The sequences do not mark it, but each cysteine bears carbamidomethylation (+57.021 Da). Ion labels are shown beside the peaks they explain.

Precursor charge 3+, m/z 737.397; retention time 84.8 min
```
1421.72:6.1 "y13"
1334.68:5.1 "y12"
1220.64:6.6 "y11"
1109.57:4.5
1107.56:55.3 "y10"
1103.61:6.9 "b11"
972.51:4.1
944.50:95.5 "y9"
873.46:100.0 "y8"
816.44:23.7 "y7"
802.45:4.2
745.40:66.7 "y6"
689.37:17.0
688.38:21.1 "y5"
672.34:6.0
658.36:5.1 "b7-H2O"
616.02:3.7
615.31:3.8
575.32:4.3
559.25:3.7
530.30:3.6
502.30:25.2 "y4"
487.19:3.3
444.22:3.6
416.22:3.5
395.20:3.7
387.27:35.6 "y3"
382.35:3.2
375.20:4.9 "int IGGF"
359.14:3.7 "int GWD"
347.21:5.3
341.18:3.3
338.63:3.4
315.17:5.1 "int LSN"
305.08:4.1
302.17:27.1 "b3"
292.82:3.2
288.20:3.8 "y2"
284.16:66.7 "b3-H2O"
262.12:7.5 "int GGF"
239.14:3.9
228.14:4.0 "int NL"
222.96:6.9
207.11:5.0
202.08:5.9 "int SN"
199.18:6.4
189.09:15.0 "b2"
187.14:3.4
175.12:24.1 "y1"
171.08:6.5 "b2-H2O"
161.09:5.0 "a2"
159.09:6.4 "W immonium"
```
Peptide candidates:
#1 STIIGGFLSNLYAGAGWDVIR: very high
PTMs: none; Elemental formula: C102H156N26O29; Theoretical neutral mass: 2209.1532 Da; Share of listed intensity explained: 84%; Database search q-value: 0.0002; Protein match: arginine--tRNA ligase (SMACR_08028, A0A8S8ZRE2); Location: 268-288; Measured neutral mass: 2209.169 Da

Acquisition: Sample species: Sordaria macrospora. Experimental condition: genotype: wild type; medium: SWG medium. The enzyme used for digestion was trypsin. MS/MS on Q Exactive HF, fragmentation by HCD.